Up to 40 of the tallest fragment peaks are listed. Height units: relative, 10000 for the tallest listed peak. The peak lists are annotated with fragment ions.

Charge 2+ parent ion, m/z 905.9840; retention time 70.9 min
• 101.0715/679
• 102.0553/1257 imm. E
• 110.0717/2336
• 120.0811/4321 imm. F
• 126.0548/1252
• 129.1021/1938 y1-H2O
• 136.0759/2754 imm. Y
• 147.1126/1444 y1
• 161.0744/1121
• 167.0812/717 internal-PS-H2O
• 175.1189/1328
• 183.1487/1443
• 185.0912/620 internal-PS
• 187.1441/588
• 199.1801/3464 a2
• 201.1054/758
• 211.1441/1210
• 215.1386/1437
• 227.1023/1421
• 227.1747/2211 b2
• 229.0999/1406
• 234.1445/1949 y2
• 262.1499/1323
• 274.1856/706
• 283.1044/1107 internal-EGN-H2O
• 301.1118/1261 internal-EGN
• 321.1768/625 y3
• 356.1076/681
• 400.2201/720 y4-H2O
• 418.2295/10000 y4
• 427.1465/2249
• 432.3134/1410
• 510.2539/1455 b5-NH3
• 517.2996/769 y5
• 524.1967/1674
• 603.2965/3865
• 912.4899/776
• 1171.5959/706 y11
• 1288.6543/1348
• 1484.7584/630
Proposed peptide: LLEGNLYGSLFSVPSSK
Certainty: very likely, 90%
Modifications: none
Molecular formula: C83H131N19O26
Precursor error: +1.2 ppm
Bond coverage: 7 of 16
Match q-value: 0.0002
Precursor neutral mass: 1809.953 Da
Order not shown by the fragments: E3-L6, Y7-S12

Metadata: Species sampled: Mus musculus. The sample: strain: C57BL/6J; material: hippocampus; time: 7 days after status epilepticus induction. The proteins underwent trypsin digestion. For these measurements the instrument was Q Exactive.